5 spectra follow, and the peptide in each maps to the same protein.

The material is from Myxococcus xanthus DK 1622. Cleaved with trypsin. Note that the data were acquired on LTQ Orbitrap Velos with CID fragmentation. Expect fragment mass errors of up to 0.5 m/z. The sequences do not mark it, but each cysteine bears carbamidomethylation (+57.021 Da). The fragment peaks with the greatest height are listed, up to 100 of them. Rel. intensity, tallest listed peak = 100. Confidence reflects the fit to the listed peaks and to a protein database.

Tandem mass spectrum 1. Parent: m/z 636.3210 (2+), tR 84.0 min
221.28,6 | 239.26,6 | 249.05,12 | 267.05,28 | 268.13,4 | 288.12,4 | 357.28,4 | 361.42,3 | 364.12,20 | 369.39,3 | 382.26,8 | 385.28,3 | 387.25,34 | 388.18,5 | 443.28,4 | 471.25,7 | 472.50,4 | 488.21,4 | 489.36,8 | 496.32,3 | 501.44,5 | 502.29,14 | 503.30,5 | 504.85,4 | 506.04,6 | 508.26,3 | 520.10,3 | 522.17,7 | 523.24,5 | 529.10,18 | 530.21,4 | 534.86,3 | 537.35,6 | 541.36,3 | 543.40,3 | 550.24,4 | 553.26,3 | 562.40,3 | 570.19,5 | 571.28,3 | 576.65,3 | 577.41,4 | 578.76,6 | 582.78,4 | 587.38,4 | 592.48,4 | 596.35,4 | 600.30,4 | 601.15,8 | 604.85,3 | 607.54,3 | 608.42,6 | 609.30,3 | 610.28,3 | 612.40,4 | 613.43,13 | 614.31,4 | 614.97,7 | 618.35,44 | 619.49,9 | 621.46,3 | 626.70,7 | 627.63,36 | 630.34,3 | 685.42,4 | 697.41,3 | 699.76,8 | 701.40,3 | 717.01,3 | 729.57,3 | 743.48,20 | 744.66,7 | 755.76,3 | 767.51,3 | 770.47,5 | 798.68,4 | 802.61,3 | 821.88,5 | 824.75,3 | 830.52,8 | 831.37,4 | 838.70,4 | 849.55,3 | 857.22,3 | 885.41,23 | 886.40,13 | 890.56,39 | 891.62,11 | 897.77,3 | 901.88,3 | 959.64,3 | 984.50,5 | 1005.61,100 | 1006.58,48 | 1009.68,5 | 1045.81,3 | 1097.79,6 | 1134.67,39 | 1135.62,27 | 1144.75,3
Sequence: HEDFLQDVLR
Est. probability: 99%
Peaks accounted for:
y2 288.12
y3 387.25
y4 502.29
y5 630.34
y6 743.48
y7 890.56
y8 1005.61
y9 1134.67
b2 267.05
b3 382.26
b4 529.10
b6 770.47
b7 885.41
b8 984.50
y5-H2O 612.40
y5-NH3 613.43
b2-H2O 249.05
b3-H2O 364.12
precursor-H2O++ 627.63
y3 iso1 388.18
b4 iso1 530.21
y6 iso1 744.66
b7 iso1 886.40
y7 iso1 891.62
y8 iso1 1006.58
y9 iso1 1135.62

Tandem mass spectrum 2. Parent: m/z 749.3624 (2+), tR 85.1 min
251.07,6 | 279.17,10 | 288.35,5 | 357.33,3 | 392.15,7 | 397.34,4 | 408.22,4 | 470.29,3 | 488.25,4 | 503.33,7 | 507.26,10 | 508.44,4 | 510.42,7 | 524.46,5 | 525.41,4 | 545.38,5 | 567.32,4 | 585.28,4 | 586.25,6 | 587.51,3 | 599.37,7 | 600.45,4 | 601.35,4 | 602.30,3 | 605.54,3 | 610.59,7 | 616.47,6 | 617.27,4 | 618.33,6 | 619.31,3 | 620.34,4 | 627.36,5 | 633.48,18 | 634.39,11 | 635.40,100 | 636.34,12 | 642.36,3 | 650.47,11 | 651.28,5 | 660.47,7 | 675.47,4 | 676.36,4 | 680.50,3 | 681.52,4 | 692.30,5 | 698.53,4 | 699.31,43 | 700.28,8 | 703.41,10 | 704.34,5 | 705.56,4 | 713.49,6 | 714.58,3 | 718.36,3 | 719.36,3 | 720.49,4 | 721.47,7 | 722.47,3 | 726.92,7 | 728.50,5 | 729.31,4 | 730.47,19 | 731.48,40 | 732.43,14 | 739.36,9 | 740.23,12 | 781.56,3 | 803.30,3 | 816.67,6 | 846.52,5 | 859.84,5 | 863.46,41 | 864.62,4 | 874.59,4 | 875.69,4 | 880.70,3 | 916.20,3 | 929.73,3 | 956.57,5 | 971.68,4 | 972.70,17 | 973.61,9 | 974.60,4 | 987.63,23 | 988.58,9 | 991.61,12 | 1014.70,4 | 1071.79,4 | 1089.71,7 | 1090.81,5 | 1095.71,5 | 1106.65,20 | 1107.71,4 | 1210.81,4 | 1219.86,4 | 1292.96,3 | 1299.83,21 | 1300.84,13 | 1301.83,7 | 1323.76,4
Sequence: DYLDQLDPSYLR
Est. probability: 99%
Peaks accounted for:
y2 288.35
y5 635.40
y8 991.61
y9 1106.65
b2 279.17
b4 507.26
b11 1323.76
b5-NH3 618.33
b6-H2O 730.47
b6-NH3 731.48
a2 251.07
y7 or b7 863.46
precursor-H2O++ 740.23
b4 iso1 508.44
b5-NH3 iso1 619.31
y5 iso1 636.34
y9 iso1 1107.71

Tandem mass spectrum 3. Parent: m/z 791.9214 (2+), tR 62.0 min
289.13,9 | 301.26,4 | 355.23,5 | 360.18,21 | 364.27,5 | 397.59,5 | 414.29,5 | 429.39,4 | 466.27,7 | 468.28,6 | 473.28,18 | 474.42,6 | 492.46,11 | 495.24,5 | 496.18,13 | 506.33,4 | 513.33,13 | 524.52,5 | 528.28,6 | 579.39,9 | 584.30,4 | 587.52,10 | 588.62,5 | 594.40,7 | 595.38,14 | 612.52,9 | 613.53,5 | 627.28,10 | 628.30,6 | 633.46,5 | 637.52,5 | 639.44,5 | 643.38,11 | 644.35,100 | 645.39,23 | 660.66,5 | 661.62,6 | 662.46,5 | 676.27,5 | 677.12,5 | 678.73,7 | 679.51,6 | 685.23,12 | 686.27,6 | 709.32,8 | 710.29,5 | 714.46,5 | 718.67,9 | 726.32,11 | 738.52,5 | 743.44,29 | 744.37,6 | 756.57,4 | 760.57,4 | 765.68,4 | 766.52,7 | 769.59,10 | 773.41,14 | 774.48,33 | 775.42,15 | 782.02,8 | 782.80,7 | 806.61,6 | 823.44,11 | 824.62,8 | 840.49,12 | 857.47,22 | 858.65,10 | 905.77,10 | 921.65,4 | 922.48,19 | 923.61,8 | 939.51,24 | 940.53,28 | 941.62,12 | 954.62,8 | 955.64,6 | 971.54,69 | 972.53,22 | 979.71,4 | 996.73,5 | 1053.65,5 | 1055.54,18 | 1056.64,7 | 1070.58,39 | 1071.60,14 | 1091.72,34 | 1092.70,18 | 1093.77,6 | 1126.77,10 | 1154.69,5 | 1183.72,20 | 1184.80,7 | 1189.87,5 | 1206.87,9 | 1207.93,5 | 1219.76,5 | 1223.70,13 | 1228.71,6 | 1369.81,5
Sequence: VNGELVNNVGNLANR
Est. probability: 99%
Peaks accounted for:
y2 289.13
y3 360.18
y4 473.28
y6 644.35
y7 743.44
y8 857.47
y8++ 429.39
y9 971.54
y10 1070.58
y11 1183.72
y13 1369.81
b5 513.33
b7 726.32
b9 939.51
b12 1223.70
y6-NH3 627.28
y10-NH3 1053.65
b5-H2O 495.24
b5-NH3 496.18
b6-H2O 594.40
b6-NH3 595.38
b7-NH3 709.32
b8-NH3 823.44
b9-NH3 922.48
a6 584.30
b8 or y8-NH3 840.49
y4 iso1 474.42
y6 iso1 645.39
b7-NH3 iso1 710.29
y7 iso1 744.37
y8 iso1 858.65
b9-NH3 iso1 923.61
y9 iso1 972.53
y10 iso1 1071.60
y11 iso1 1184.80

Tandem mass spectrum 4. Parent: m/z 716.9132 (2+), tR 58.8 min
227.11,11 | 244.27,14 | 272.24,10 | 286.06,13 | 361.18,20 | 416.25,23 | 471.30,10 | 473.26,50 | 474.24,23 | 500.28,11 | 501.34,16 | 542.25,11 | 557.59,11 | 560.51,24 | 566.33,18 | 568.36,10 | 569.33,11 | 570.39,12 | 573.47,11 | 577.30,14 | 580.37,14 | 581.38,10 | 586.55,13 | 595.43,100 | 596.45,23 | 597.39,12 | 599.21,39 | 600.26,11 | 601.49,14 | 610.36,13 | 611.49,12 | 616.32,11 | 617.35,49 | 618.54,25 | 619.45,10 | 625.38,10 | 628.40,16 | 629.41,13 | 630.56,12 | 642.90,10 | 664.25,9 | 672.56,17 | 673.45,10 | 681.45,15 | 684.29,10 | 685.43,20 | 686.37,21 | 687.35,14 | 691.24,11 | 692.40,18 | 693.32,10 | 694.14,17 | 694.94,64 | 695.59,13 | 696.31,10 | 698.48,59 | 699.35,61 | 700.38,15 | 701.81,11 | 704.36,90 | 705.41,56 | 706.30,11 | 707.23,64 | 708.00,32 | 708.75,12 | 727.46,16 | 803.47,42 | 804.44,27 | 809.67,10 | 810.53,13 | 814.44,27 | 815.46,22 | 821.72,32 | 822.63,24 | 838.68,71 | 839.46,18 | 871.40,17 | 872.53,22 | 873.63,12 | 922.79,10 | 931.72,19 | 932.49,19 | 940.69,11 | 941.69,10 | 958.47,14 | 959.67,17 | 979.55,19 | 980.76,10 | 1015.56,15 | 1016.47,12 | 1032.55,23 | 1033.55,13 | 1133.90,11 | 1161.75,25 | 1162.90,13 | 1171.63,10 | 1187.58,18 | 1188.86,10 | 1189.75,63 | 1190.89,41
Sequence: SRPIGTPEPLLPR
Est. probability: 99%
Peaks accounted for:
y2 272.24
y5 595.43
y7 821.72
y9 979.55
y11 1189.75
b2 244.27
b11 1161.75
b2-NH3 227.11
b7-NH3 692.40
y5 iso1 596.45
b7-NH3 iso1 693.32
b11 iso1 1162.90
y11 iso1 1190.89

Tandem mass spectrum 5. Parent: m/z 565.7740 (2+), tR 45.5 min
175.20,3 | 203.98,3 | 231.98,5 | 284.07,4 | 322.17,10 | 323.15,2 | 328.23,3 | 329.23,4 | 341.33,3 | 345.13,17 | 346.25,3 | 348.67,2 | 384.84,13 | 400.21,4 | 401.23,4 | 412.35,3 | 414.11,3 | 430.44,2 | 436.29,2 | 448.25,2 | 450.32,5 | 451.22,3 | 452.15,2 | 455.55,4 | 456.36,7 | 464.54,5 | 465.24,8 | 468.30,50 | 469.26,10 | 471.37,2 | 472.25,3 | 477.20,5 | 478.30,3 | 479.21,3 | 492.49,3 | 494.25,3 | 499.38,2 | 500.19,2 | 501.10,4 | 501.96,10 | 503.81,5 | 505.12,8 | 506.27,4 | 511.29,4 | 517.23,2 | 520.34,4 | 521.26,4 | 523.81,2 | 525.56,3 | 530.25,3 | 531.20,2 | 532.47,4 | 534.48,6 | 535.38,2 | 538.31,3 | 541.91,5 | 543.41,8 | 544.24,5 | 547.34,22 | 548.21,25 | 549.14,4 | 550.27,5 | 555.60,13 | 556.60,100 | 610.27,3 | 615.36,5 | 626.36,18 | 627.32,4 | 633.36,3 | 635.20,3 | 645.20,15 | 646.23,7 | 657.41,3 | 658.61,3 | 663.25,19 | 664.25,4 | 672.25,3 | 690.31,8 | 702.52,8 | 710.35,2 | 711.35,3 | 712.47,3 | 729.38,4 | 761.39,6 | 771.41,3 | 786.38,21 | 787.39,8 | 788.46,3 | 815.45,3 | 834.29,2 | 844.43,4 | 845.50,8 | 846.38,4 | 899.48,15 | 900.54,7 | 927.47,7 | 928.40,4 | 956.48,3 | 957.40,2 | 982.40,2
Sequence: CALCGTPPVR
Est. probability: 95%
Peaks accounted for:
y1 175.20
y4 468.30
y6 626.36
y7 786.38
y8 899.48
b2 231.98
b3 345.13
b4 505.12
b6 663.25
b9 956.48
y7-H2O++ 384.84
b6-H2O 645.20
a4 477.20
precursor-H2O++ 556.60
y4 iso1 469.26
y6 iso1 627.32
b6-H2O iso1 646.23
b6 iso1 664.25
y7 iso1 787.39
y8 iso1 900.54

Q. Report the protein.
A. Methionine--tRNA ligase (metG, Q1D8K2).

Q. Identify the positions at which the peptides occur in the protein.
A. CALCGTPPVR (173-182), HEDFLQDVLR (195-204), DYLDQLDPSYLR (344-355), VNGELVNNVGNLANR (380-394), SRPIGTPEPLLPR (527-539).

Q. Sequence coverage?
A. The peptides cover 60 of the 703 residues, i.e. 9%.